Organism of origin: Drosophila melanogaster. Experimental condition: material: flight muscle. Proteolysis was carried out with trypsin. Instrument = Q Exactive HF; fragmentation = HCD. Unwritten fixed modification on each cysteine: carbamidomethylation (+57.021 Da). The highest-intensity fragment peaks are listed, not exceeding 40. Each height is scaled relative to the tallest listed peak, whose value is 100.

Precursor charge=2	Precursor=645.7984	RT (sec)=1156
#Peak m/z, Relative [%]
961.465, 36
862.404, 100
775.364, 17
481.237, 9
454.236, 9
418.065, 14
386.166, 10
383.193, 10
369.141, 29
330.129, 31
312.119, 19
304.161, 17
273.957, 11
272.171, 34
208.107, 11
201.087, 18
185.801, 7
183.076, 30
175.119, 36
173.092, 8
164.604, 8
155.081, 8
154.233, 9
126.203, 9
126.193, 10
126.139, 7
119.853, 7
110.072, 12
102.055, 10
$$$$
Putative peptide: EAEVSQSQQER
Confidence in the match: 0.99
Other possibilities: -
Molecular formula: C50H83N17O23; Monoisotopic mass: 1289.5848 Da; Explained intensity: 64%; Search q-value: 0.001; Taxon: Drosophila melanogaster; Observed mass: 1289.582 Da
Peak labels:
| m/z | ion |
|---|---|
| 102.055 | a1 |
| 173.092 | a2 |
| 175.119 | y1 |
| 183.076 | b2-H2O |
| 201.087 | b2 |
| 304.161 | y2 |
| 312.119 | b3-H2O |
| 330.129 | b3 |
| 386.166 | internal QQE |
| 481.237 | y8++ |
| 775.364 | y6 |
| 862.404 | y7 |
| 961.465 | y8 |